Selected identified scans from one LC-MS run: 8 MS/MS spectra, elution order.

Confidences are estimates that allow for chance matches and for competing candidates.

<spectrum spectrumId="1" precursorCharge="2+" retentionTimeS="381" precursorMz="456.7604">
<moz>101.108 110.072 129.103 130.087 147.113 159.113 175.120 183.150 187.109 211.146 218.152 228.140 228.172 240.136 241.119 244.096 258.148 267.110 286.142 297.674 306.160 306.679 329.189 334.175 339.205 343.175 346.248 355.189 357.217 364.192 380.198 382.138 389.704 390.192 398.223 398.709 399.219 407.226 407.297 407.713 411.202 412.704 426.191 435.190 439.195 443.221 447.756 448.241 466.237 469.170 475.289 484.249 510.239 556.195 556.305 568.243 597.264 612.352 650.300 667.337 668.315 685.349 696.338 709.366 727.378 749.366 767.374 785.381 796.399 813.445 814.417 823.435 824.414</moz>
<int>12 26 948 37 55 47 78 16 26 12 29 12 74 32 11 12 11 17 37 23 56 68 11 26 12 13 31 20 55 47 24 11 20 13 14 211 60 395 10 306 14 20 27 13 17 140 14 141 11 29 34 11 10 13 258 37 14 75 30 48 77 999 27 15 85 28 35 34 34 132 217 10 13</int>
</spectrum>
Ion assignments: 175.120 (y_1 +R), 306.160 (y_2 +M), 443.221 (y_3 +H), 556.305 (y_4 +L), 685.349 (y_5 +E), 343.175 (y_5(2+)), 813.445 (y_6 +K), 407.226 (y_6(2+)), 228.172 (b_2 +VK), 357.217 (b_3 +E), 426.191 (y_3-NH3), 667.337 (y_5-H2O), 334.175 (y_5-H2O(2+)), 398.223 (y_6-H2O(2+)), 398.709 (y_6-NH3(2+)), 211.146 (b_2-NH3), 339.205 (b_3-H2O), 447.756 (parent-H2O(2+)), 240.136 (internal-KE-H2O), 258.148 (internal-KE), 380.198 (internal-ELH), 101.108 (imm. K), 110.072 (imm. H)
Top hit: VKELHMR
Assignment confidence: 0.99
Molecular formula: C39H69N13O10S
Calculated mass: 911.5011 Da
Share of listed intensity explained: 48%

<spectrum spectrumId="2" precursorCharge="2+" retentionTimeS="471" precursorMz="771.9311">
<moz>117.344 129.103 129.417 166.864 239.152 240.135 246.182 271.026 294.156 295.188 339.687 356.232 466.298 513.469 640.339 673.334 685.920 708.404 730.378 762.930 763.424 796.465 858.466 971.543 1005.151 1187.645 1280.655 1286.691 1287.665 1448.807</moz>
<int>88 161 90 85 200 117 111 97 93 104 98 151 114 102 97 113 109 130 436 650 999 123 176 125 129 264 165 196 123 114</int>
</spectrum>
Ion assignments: 246.182 (y_2 +VK), 730.378 (y_7), 858.466 (y_8 +K), 971.543 (y_9 +L), 1187.645 (y_11 +SE), 1286.691 (y_12 +V), 356.232 (b_3 +QKV), 129.103 (y_1-H2O), 239.152 (b_2-H2O), 240.135 (b_2-NH3), 796.465 (b_7-NH3), 1280.655 (b_12-NH3), 640.339 (b_12-H2O(2+)), 762.930 (parent-H2O(2+)), 763.424 (parent-NH3(2+))
Top hit: QKVSELKGPQSDVK
Assignment confidence: 0.90
Molecular formula: C66H115N19O23
Calculated mass: 1541.8413 Da
Share of listed intensity explained: 71%

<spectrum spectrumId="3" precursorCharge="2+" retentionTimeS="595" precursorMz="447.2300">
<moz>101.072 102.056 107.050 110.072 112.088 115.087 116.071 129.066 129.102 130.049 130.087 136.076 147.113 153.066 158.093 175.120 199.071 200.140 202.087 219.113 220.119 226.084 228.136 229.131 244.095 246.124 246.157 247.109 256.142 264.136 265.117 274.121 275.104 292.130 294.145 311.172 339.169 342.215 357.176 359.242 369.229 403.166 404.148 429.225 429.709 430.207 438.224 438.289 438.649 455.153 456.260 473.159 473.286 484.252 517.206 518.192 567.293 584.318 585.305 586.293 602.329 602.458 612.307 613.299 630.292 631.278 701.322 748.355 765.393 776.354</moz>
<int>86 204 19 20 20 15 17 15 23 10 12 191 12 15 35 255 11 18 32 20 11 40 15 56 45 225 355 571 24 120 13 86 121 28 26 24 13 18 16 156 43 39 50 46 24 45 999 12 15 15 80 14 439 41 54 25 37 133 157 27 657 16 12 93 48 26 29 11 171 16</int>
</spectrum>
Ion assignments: 175.120 (y_1 +R), 246.157 (y_2 +A), 359.242 (y_3 +I), 473.286 (y_4 +N), 602.329 (y_5 +E), 765.393 (y_6 +Y), 292.130 (b_2 +QY), 158.093 (y_1-NH3), 229.131 (y_2-NH3), 342.215 (y_3-NH3), 456.260 (y_4-NH3), 584.318 (y_5-H2O), 585.305 (y_5-NH3), 274.121 (b_2-H2O), 275.104 (b_2-NH3), 403.166 (b_3-H2O), 404.148 (b_3-NH3), 517.206 (b_4-H2O), 518.192 (b_4-NH3), 630.292 (b_5-H2O), 631.278 (b_5-NH3), 701.322 (b_6-H2O), 101.072 (a_1), 264.136 (a_2), 438.224 (parent-H2O(2+)), 200.140 (internal-NI-CO), 226.084 (internal-EN-H2O), 228.136 (internal-NI), 244.095 (internal-EN), 339.169 (internal-ENI-H2O), 357.176 (internal-ENI), 102.056 (imm. E), 112.088 (imm. R-NH3), 136.076 (imm. Y)
Top hit: QYENIAR
Assignment confidence: 0.99
Molecular formula: C38H60N12O13
Calculated mass: 892.4403 Da
Share of listed intensity explained: 75%

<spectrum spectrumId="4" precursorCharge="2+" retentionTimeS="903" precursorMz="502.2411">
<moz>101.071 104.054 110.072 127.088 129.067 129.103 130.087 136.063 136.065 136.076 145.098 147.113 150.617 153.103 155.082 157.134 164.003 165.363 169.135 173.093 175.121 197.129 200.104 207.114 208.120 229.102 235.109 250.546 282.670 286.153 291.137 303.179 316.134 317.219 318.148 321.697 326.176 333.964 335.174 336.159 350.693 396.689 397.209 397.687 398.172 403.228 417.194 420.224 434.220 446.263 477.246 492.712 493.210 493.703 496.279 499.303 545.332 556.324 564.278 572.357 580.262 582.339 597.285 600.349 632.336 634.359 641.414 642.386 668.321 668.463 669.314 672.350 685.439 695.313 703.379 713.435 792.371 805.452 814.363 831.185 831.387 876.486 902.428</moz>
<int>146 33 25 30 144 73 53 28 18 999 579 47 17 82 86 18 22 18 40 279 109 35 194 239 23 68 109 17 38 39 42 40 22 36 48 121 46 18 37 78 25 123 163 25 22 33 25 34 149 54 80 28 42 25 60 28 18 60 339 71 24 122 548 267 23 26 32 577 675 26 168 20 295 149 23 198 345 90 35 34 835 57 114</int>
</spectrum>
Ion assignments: 175.121 (y_1 +R), 303.179 (y_2 +Q), 434.220 (y_3 +M), 597.285 (y_4 +Y), 668.321 (y_5 +A), 831.387 (y_6 +Y), 902.428 (y_7 +A), 173.093 (b_2 +TA), 336.159 (b_3 +Y), 286.153 (y_2-NH3), 417.194 (y_3-NH3), 580.262 (y_4-NH3), 814.363 (y_6-NH3), 155.082 (b_2-H2O), 318.148 (b_3-H2O), 145.098 (a_2), 207.114 (internal-AY-CO), 235.109 (internal-AY), 398.172 (internal-YAY), 101.071 (imm. Q), 104.054 (imm. M), 136.076 (imm. Y)
Top hit: TAYAYMQR
Assignment confidence: 0.99
Molecular formula: C44H66N12O13S
Calculated mass: 1002.4593 Da
Share of listed intensity explained: 51%

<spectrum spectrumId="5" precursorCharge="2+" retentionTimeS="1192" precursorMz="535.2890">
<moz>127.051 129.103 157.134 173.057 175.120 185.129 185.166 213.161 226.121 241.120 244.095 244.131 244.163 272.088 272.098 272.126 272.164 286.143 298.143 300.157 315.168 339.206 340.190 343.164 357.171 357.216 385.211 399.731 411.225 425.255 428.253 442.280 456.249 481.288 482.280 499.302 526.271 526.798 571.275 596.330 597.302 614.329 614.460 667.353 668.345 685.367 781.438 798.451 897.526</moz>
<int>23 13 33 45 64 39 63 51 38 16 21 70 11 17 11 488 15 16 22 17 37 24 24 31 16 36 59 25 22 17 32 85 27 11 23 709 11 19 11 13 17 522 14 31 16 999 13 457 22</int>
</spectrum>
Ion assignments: 175.120 (y_1 +R), 442.280 (y_4 +PGI), 499.302 (y_5 +G), 614.329 (y_6 +D), 685.367 (y_7 +A), 798.451 (y_8 +L), 399.731 (y_8(2+)), 897.526 (y_9 +V), 173.057 (b_2 +GD), 272.126 (b_3 +V), 385.211 (b_4 +L), 456.249 (b_5 +A), 571.275 (b_6 +D), 425.255 (y_4-NH3), 482.280 (y_5-NH3), 597.302 (y_6-NH3), 667.353 (y_7-H2O), 668.345 (y_7-NH3), 244.131 (a_3), 357.216 (a_4), 428.253 (a_5), 157.134 (internal-LA-CO), 185.129 (internal-LA), 185.166 (internal-VL-CO), 213.161 (internal-VL), 244.095 (internal-ADG), 300.157 (internal-LAD)
Top hit: GDVLADGPGIR
Assignment confidence: 0.99
Molecular formula: C45H76N14O16
Calculated mass: 1068.5564 Da
Share of listed intensity explained: 91%

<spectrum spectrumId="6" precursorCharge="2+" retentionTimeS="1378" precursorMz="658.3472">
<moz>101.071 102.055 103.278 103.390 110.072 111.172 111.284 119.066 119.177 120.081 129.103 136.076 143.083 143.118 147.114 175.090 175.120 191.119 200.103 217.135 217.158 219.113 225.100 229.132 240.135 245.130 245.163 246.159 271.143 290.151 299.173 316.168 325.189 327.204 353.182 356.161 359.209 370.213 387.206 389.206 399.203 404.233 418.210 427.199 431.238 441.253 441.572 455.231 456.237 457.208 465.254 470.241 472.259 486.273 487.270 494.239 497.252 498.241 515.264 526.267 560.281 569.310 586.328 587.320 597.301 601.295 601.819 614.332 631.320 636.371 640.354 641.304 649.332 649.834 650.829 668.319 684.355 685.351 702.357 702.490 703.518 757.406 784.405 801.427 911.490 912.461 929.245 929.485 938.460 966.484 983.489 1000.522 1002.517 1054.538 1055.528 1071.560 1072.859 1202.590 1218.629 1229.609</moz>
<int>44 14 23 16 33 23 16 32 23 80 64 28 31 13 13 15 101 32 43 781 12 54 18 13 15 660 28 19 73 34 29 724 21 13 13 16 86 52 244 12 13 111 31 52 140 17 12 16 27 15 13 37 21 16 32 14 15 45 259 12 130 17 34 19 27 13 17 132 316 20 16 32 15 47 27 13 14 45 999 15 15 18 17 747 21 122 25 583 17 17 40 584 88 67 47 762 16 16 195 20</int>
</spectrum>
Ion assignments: 175.120 (y_1 +R), 431.238 (y_4 +AAN), 560.281 (y_5 +E), 631.320 (y_6 +A), 316.168 (y_6(2+)), 702.357 (y_7 +A), 614.332 (b_5), 684.355 (y_7-H2O), 597.301 (b_5-NH3), 938.460 (b_9-H2O), 470.241 (b_9-NH3(2+)), 649.332 (parent-H2O(2+)), 649.834 (parent-NH3(2+)), 102.055 (imm. E)
Top hit: KRAEEAAEAANR
Assignment confidence: 0.85
Other candidates: something unlisted, probability 0.15
Molecular formula: C52H90N20O20
Calculated mass: 1314.6640 Da
Share of listed intensity explained: 28%

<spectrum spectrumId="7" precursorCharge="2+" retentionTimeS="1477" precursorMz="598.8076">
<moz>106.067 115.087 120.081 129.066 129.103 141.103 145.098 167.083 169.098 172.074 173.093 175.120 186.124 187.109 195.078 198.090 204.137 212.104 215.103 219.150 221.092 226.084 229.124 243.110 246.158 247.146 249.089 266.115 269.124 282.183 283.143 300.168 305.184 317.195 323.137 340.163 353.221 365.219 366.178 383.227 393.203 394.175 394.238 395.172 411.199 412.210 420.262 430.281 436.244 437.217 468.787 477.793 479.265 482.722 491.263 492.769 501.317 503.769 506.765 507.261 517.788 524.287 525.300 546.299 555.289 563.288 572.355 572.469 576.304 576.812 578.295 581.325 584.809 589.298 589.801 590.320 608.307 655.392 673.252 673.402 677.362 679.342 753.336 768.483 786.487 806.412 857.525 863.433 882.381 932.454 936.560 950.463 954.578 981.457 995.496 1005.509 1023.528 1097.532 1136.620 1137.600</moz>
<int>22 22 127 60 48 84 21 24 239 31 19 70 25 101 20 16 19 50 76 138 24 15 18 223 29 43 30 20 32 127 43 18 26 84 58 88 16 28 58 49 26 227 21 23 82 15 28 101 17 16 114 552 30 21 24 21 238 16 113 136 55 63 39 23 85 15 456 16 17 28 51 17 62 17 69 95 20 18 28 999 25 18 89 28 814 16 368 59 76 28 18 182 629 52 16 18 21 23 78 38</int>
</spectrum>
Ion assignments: 204.137 (y_2 +GK), 305.184 (y_3 +T), 491.263 (y_4 +W), 578.295 (y_5 +S), 677.362 (y_6 +V), 806.412 (y_7 +E), 863.433 (y_8 +G), 950.463 (y_9 +S), 1097.532 (y_10 +F), 247.146 (b_2 +VF), 129.103 (y_1-H2O), 186.124 (y_2-H2O), 187.109 (y_2-NH3), 932.454 (y_9-H2O), 219.150 (a_2), 589.801 (parent-H2O(2+)), 120.081 (imm. F)
Top hit: VFSGEVSWTGK
Assignment confidence: 0.90
Molecular formula: C55H81N13O17
Calculated mass: 1195.5873 Da
Share of listed intensity explained: 11%
Likely also present: AGNPALTAALAAR, charge 2, m/z 598.84; its peaks: 129.066 (b_2), 175.120 (y_1), 243.110 (b_3), 246.158 (y_2), 317.195 (y_3), 340.163 (b_4), 411.199 (b_5), 430.281 (y_4), 501.317 (y_5), 524.287 (b_6), 572.355 (y_6), 673.402 (y_7), 786.487 (y_8), 857.525 (y_9), 954.578 (y_10)

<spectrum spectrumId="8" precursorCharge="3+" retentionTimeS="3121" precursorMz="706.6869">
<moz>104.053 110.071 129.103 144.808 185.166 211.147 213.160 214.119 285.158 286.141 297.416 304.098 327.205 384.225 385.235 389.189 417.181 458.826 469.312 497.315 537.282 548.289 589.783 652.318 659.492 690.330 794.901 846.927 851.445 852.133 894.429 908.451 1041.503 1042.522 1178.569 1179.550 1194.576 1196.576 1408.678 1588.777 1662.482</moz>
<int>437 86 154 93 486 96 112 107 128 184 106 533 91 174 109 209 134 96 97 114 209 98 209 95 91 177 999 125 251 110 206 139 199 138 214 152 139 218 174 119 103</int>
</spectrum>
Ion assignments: 537.282 (y_4), 652.318 (y_5 +D), 894.429 (y_7 +LE), 1041.503 (y_8 +F), 1178.569 (y_9 +H), 589.783 (y_9(2+)), 1588.777 (y_13), 794.901 (y_13(2+)), 851.445 (y_14(2+) +L), 304.098 (b_3 +MGD), 417.181 (b_4 +I), 908.451 (b_16(2+)), 389.189 (a_4), 211.147 (internal-LP), 286.141 (internal-GDI), 548.289 (internal-PLAEH), 104.053 (imm. M), 110.071 (imm. H)
Top hit: MGDILPLAEHFLEDFSQR
Assignment confidence: 0.90
Molecular formula: C95H144N24O29S
Calculated mass: 2117.0252 Da
Share of listed intensity explained: 57%

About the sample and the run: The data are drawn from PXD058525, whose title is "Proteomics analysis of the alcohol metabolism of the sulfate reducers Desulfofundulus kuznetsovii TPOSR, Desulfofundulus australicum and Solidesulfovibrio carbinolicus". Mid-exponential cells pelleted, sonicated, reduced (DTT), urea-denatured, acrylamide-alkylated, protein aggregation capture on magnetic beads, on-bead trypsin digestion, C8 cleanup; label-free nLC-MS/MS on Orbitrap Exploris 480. Conditions of this sample: material: cells; genotype: wild type; treatment: electron donor: ethanol; dose: 20 mM; medium: sulfate basal medium with cobalt and vitamin B12; time: mid-exponential phase. The digest was prepared with trypsin. Mass spectrometer: Orbitrap Exploris 480. Fragmentation method: HCD.